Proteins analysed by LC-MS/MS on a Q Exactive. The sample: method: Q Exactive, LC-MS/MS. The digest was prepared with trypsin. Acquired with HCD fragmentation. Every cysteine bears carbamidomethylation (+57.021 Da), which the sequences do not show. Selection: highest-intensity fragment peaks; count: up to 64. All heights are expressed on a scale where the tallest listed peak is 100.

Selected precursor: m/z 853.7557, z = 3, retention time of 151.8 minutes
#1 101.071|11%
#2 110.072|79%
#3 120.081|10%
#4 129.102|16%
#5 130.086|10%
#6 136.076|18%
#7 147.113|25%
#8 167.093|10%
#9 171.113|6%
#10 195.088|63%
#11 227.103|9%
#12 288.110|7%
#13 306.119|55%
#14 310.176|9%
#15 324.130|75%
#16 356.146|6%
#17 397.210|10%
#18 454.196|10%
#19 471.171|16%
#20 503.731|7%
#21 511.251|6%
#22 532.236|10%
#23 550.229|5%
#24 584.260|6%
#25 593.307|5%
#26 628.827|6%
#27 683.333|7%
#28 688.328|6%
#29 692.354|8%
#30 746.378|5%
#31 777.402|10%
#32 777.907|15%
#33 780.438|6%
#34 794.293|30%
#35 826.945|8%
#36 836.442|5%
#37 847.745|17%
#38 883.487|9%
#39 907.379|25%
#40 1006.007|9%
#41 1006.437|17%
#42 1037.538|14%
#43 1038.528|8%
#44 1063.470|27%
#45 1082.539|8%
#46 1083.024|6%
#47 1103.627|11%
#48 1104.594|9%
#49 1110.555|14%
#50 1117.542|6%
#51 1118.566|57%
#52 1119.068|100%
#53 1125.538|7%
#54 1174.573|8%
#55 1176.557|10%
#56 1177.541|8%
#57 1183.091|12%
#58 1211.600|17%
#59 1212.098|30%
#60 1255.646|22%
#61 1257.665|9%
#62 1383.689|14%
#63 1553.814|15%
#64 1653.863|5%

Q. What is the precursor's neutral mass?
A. It comes to 2558.245 Da, via (m/z − 1.00728) × 3.

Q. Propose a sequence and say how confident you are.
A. HGEPEEDIVGLQAFQERLNSYK, 99%

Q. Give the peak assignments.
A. 101.07 (Q immonium) | 110.07 (H immonium) | 120.08 (F immonium) | 129.10 (y1-H2O) | 130.09 (y1-NH3) | 136.08 (Y immonium) | 147.11 (y1) | 167.09 (a2) | 171.11 (int(GL)) | 195.09 (b2) | 227.10 (int(EP)) | 306.12 (b3-H2O) | 310.18 (y2) | 324.13 (b3) | 356.15 (int(EPE)) | 397.21 (y3) | 454.20 (b8^2) | 471.17 (int(PEED)) | 503.73 (b9^2) | 511.25 (y4) | 532.24 (b10^2) | 550.23 (b5) | 584.26 (int(PEEDI)) | 688.33 (b13^2) | 692.35 (y11^2) | 777.40 (y13^2) | 777.91 (y13^2 13C) | 780.44 (y6) | 794.29 (b7) | 826.95 (y14^2) | 847.75 (prec-H2O^3) | 883.49 (y15^2) | 907.38 (b8) | 1006.44 (b9) | 1037.54 (y8) | 1063.47 (b10) | 1118.57 (y19^2) | 1119.07 (y19^2 13C) | 1125.54 (b20^2) | 1174.57 (y20-NH3^2) | 1176.56 (b11) | 1183.09 (y20^2) | 1211.60 (y21^2) | 1212.10 (y21^2 13C) | 1255.65 (y10) | 1383.69 (y11) | 1553.81 (y13)

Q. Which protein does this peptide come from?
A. Nuclear pore complex protein Nup155 (NUP155, O75694), residues 952 to 973.